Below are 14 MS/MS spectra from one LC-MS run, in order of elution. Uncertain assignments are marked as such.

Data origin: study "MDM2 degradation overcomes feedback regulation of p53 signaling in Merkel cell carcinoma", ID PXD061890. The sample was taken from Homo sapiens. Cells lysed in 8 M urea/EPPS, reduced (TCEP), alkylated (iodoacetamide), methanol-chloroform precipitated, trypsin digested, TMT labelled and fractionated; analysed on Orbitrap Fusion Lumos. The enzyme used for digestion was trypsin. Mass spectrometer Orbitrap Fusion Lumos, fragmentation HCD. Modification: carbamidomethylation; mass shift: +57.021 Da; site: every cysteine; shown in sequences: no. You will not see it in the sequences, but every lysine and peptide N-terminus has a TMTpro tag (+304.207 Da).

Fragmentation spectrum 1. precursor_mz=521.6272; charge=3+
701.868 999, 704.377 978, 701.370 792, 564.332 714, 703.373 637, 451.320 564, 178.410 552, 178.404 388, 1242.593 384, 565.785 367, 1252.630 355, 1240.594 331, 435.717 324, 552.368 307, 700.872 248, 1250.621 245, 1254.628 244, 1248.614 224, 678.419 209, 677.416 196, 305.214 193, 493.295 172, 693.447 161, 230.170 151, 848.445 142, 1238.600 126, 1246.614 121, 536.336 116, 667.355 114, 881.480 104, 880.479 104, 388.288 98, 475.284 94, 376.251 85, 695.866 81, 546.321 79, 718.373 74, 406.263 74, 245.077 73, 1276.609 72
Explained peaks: no ion series assigned
Top candidate: unidentified

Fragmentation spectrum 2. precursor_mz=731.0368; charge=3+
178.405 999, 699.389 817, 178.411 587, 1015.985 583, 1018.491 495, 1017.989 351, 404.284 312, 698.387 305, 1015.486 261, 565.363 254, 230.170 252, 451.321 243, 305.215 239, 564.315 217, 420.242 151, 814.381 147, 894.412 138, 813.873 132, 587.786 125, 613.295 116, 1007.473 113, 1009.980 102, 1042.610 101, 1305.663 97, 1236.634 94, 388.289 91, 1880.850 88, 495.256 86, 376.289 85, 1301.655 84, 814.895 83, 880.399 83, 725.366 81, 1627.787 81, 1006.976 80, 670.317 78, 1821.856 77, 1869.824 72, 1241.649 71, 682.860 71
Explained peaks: y1+ (451.32), y2+ (565.36), y12+ (1627.79), y13++ (894.41), b1+ (404.28), b2+ (564.32), a1+ (376.29), precursor-NH3+++ (725.37), intact tag (305.22)
Top candidate: VCPQIDADNATDNK plus a sodium ion in place of a proton (+21.982 Da), site not determined - 40%

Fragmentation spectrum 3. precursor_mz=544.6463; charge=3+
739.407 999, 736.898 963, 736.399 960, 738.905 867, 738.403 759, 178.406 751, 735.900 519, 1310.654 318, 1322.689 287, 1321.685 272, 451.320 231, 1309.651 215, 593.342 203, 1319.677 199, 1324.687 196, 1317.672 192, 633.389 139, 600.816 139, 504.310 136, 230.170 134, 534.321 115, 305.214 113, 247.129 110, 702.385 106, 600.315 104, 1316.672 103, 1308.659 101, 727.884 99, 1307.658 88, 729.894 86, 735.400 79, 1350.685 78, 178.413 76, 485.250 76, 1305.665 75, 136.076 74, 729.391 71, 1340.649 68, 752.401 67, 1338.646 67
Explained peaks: no ion series assigned
Top candidate: not identified

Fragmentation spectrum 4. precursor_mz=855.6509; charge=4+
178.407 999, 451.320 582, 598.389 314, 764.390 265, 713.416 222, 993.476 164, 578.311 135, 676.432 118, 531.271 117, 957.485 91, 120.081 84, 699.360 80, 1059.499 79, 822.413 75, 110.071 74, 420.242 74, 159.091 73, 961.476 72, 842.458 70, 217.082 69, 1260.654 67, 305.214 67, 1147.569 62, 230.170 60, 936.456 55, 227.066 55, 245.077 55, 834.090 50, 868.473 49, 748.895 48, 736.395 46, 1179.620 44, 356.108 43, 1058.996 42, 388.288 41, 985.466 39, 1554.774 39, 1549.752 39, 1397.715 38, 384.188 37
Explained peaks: y1+ (451.32), y2+ (598.39), y3+ (713.42), y4+ (842.46), y5+ (957.49), b1+ (420.24), b3+ (578.31), b4+ (764.39), b8+ (1147.57), b9+ (1260.65), b10+ (1397.72), b10++ (699.36), b11++ (748.90), b12++ (822.41), b14++ (936.46), b15++ (993.48), b16++ (1059.00), a4+ (736.40), int. SE (217.08), int. ED-H2O (227.07), int. ED (245.08), int. PSAQ (384.19), imm(H) (110.07), imm(F) (120.08), imm(W) (159.09), intact tag (305.21), b16++ M+1 (1059.50)
Top candidate: DGTWPSAQLHVM[Oxidation]NNNMSEEDEDFK via the M+1 peak - 99%

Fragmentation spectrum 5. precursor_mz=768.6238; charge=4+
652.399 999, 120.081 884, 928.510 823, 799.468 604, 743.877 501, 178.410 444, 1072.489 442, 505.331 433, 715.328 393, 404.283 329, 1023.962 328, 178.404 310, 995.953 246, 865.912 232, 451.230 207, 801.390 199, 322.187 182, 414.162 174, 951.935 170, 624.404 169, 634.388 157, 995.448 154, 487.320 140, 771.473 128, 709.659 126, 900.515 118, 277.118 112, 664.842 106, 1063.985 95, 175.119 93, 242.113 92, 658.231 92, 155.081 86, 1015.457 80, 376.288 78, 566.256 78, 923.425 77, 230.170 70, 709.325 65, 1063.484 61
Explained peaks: y1+ (175.12), y2+ (322.19), y3+ (451.23), y4+ (566.26), y8++ (664.84), y10++ (743.88), y11++ (801.39), y12++ (865.91), y13++ (923.43), y14++ (951.94), y15++ (995.45), y16++ (1023.96), y17++ (1072.49), y17+++ (715.33), b1+ (404.28), b2+ (505.33), b3+ (652.40), b4+ (799.47), b5+ (928.51), y16-NH3++ (1015.46), y17-H2O++ (1063.48), y17-NH3++ (1063.99), b2-H2O+ (487.32), b3-H2O+ (634.39), a1+ (376.29), a3+ (624.40), a4+ (771.47), a5+ (900.52), int. PG (155.08), int. PGS (242.11), int. FE (277.12), int. PGSGD (414.16), imm(F) (120.08), y15++ M+1 (995.95)
Top candidate: VTFFEPGSGDEN[Deamidated]GTSNKEDEFR - 99%

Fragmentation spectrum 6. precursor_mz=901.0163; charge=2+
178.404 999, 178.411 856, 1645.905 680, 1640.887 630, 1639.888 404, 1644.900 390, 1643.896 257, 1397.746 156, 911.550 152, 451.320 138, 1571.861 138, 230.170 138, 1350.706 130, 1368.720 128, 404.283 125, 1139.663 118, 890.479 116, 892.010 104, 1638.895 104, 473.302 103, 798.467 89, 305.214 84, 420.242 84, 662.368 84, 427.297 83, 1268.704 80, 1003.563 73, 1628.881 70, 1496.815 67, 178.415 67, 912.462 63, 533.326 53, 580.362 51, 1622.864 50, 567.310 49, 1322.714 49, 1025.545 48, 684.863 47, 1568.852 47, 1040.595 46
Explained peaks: no ion series assigned
Top candidate: no peptide assigned

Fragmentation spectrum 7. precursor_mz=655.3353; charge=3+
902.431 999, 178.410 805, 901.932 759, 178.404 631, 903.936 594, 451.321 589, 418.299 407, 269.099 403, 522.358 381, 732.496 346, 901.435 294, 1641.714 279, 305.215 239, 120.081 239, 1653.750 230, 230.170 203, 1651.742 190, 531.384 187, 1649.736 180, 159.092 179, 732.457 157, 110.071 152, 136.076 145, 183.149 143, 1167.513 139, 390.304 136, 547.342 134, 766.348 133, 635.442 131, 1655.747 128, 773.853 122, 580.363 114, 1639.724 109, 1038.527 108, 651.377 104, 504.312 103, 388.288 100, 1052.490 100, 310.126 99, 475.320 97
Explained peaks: y1+ (451.32), y2+ (522.36), y11++ (773.85), b1+ (418.30), b2+ (475.32), y5-H2O+ (902.43), a1+ (390.30), imm(F) (120.08), imm(Y) (136.08), intact tag (305.22)
Top candidate: IGAFGYMECSAK + a sodium ion in place of a proton (+21.982 Da) (site open) - 30%

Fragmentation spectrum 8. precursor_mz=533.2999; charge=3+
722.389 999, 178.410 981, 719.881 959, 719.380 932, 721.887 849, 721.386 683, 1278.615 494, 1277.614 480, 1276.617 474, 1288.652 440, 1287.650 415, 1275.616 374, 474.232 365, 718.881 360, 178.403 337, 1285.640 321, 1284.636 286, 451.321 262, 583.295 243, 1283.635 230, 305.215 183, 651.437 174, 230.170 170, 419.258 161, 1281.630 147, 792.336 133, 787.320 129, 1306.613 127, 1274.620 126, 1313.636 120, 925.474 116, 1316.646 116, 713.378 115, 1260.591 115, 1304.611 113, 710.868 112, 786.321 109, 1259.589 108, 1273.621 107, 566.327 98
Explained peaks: y1+ (451.32), y3+ (651.44), b1+ (419.26), b2+ (566.33), intact tag (305.22)
Top candidate: NFPFDVTK and a sodium ion in place of a proton (+21.982 Da), position not fixed by the fragments - 40%

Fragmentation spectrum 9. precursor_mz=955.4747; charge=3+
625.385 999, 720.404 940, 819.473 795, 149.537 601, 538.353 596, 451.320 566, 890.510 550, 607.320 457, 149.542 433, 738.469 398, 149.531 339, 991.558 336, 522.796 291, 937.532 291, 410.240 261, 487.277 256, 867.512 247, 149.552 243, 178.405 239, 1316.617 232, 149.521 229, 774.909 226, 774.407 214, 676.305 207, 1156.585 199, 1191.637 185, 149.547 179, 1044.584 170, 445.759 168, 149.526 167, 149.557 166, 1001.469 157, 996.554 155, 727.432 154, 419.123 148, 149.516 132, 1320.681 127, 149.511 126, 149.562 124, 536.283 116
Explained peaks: y1+ (451.32), y2+ (538.35), y3+ (625.39), y4+ (738.47), y5+ (867.51), y6+ (996.55), y7+ (1156.59), y8+ (1316.62), b2+ (536.28), b3+ (607.32), b4+ (720.40), b5+ (819.47), b6+ (890.51), b7+ (991.56), b9+ (1191.64), b10+ (1320.68), b8-H2O+ (1044.58), int. CEE (419.12)
Top candidate: CAALVATAEENLCCEELSSK via the M+1 peak - 95%

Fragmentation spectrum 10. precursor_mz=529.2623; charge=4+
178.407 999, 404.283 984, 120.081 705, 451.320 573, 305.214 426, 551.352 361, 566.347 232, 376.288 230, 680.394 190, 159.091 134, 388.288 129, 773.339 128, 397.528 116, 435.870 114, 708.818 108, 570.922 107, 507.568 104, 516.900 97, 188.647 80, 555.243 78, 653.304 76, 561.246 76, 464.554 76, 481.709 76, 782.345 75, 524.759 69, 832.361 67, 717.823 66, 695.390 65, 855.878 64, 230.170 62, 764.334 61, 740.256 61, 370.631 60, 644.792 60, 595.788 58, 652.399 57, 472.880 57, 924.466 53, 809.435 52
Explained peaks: y1+ (451.32), y2+ (566.35), y7++ (595.79), y8++ (653.30), y9++ (717.82), y10++ (782.35), y11++ (855.88), b1+ (404.28), b2+ (551.35), b3+ (680.39), b4+ (809.44), b5+ (924.47), y8-NH3++ (644.79), y9-H2O++ (708.82), y10-H2O++ (773.34), a1+ (376.29), a3+ (652.40), precursor-H2O++++ (524.76), imm(F) (120.08), imm(W) (159.09), intact tag (305.21)
Top candidate: VFEEDALSWEDK + a calcium ion in place of two protons (+37.947 Da) (site open) - 90%

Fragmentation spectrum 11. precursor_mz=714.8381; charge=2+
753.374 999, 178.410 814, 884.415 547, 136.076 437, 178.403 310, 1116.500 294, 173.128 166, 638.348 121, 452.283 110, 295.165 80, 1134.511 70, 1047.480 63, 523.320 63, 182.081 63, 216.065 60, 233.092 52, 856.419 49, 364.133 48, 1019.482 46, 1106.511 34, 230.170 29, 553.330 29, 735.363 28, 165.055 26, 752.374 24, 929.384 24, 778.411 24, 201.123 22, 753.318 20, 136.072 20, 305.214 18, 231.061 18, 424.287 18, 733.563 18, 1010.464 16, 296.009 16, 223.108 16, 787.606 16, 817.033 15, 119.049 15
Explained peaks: y1+ (182.08), y2+ (295.17), b1+ (452.28), b2+ (523.32), b3+ (638.35), b4+ (753.37), b5+ (884.42), b6+ (1047.48), b7+ (1134.51), b4-H2O+ (735.36), b7-H2O+ (1116.50), a1+ (424.29), a5+ (856.42), a6+ (1019.48), a7+ (1106.51), int. SL-CO (173.13), int. SL (201.12), int. DD (231.06), imm(Y) (136.08), intact tag (305.21)
Top candidate: FADDMYSLY - 99%

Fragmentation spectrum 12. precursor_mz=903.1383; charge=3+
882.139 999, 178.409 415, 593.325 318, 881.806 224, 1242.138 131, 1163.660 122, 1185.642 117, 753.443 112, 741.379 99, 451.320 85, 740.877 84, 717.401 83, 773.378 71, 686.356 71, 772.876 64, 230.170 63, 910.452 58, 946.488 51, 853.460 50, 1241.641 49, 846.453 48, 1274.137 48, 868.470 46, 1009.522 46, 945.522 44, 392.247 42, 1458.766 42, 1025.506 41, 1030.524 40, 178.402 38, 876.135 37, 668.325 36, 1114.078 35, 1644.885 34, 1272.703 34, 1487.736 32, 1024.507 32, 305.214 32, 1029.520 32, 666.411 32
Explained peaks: y1+ (451.32), y3+ (666.41), y4+ (753.44), y5+ (868.47), y8+ (1163.66), y10++ (686.36), b1+ (392.25), b3+ (668.33), b5+ (910.45), b6+ (1009.52), b5-CH4SO+ (846.45), b6-CH4SO+ (945.52), b9-CH4SO+ (1272.70), precursor-CH4SO+++ (881.81), intact tag (305.21)
Top candidate: SM[Oxidation]EIEVLVDADPVVDSSQK with a sodium ion in place of a proton (+21.982 Da); the site is not settled - 90%

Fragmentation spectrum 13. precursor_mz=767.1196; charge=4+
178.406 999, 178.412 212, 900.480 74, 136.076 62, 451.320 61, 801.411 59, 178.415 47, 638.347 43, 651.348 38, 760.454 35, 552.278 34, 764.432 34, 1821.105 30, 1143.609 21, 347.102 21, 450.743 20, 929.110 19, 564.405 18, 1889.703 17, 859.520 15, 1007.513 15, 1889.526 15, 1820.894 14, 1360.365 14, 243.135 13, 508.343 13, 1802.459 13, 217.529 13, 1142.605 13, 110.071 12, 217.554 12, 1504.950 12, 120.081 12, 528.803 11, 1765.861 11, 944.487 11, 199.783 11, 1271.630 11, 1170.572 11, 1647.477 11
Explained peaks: y4+ (552.28), y5+ (651.35), y6+ (764.43), y8+ (1007.51), y9+ (1170.57), y10+ (1271.63), b3+ (638.35), b4+ (801.41), b5+ (900.48), b7+ (1142.61), imm(F) (120.08), imm(Y) (136.08), b7+ M+1 (1143.61)
Top candidate: GEFYVIEYAACDATYNEIVTFER via the M+1 peak - 90%

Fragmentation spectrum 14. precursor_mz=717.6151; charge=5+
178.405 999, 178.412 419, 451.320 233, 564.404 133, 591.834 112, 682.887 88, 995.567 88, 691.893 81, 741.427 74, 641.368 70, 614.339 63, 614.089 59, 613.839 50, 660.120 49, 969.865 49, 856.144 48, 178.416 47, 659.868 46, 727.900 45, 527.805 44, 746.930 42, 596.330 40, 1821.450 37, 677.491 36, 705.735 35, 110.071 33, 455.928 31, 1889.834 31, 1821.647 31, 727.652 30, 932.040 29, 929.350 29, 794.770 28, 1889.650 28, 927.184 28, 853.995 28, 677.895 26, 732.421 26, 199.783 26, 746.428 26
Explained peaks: y1+ (451.32), y2+ (564.40), y3+ (677.49), y10++ (677.90), y11++ (746.43), y17++ (995.57), b4++ (527.81), b5++ (591.83), b6++ (641.37), b7++ (691.89), b8++ (741.43), b23+++ (969.87), b7-H2O++ (682.89), b8-H2O++ (732.42), imm(H) (110.07), y11++ M+1 (746.93)
Top candidate: SKDDQVTVIGAGVTLHEALAAAELLK + a sodium ion in place of a proton (+21.982 Da) (site open) - 40%